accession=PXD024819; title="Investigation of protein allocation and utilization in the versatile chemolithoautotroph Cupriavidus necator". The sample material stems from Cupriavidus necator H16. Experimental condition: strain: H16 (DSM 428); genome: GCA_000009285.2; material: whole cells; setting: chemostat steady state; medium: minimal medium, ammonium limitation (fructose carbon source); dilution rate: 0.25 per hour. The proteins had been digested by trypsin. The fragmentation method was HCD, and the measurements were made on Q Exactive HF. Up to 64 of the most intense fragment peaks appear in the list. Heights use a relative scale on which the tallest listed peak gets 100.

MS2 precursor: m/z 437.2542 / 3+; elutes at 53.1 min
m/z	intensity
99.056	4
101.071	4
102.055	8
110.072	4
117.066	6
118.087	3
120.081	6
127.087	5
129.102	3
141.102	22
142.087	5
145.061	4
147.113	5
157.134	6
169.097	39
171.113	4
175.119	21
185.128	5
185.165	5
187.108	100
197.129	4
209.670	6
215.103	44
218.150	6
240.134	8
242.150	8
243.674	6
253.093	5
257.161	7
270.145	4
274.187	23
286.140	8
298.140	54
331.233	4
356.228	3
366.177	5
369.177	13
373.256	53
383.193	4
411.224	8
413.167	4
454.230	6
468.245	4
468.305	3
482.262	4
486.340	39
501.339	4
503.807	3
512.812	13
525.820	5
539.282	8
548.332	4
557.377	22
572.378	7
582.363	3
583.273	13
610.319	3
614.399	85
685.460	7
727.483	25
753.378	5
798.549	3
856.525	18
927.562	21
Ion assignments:
175.119 y1
274.187 y2
373.256 y3
486.340 y4
243.674 y4²⁺
557.377 y5
614.399 y6
727.483 y7
856.525 y8
927.562 y9
512.812 y10²⁺
548.332 y11²⁺
215.103 b2
286.140 b3
383.193 b4
454.230 b5
583.273 b6
753.378 b8
257.161 y2-NH3
356.228 y3-NH3
503.807 y10-H2O²⁺
187.108 a2
141.102 int(AP-CO)
157.134 int(AL-CO)
169.097 int(AP)
171.113 int(VA)
185.128 int(AL)
240.134 int(APA)
242.150 int(LGA)
298.140 int(PAE)
369.177 int(APAE)
411.224 int(PAEL)
468.245 int(PAELG)
539.282 int(PAELGA)
102.055 E immonium
Best match: DVAPAELGALVVR
Assignment confidence: very high, 99%
Chemical formula: C58H100N16O18 | Theoretical neutral mass: 1308.7402 Da | Error: +0.5 ppm | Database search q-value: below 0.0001 | Protein: Beta-ketothiolase BktB (bktB, Q0KBP1) | Position in protein: 24-36 | Species: Cupriavidus necator
Probably co-isolated: GSIDHILAGLIAK [z=3] - b2 145.061, y1 147.113, y2 218.150, y3 331.233, y5 501.339, y6 572.378, y7 685.460, y8 798.549